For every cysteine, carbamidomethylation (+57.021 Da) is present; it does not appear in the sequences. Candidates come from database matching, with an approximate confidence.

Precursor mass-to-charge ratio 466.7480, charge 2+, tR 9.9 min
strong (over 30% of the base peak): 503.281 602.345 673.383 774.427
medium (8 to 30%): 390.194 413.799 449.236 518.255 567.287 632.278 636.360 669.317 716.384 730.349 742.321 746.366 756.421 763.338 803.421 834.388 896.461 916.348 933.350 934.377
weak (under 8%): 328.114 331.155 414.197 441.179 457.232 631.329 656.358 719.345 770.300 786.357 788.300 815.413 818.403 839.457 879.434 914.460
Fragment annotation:
mz,ion
331.155,b4
390.194,y3
503.281,y4
602.345,y5
656.358,y6-NH3
673.383,y6
756.421,y7-H2O
774.427,y7
Likeliest peptide: GTTAVLNEK
Est. probability: 0.99
Chemical formula: C39H69N11O15; Calculated mass: 931.4975 Da; Explained intensity: 50%; Backbone bonds with an ion: 5 of 8; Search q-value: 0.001

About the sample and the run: Sample: Periconia digitata. Experimental condition: strain: Y3 (CNCM I-4278); material: mycelium. The digesting enzyme was trypsin. Instrument | timsTOF Pro.